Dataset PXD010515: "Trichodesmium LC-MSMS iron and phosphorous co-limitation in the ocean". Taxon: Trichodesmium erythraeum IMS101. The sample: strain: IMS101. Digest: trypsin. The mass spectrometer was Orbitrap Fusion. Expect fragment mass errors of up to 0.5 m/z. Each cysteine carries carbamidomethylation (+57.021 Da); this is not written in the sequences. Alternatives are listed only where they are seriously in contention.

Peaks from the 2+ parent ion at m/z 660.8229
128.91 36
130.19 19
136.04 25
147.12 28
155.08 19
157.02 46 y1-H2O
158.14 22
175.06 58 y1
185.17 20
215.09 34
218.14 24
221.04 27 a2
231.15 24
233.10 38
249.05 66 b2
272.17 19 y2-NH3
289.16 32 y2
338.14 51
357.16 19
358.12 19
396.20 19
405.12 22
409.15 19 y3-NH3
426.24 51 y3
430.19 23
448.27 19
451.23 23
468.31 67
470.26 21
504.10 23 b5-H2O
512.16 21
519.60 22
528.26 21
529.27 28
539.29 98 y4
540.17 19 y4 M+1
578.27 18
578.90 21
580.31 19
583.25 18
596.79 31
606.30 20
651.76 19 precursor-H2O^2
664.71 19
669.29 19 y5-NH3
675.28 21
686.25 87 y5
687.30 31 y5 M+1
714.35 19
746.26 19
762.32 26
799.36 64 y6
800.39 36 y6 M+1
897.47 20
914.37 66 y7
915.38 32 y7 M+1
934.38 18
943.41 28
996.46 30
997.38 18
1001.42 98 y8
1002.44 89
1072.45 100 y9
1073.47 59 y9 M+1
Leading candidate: M(+15.99)TASDLFLHNR
Certainty: 0.99
Other contenders: nothing close
Mods: oxidation on M1
Molecular formula: C56H89N17O18S
Intensity explained: 49%
Bond coverage: 9 of 10
Species: Trichodesmium erythraeum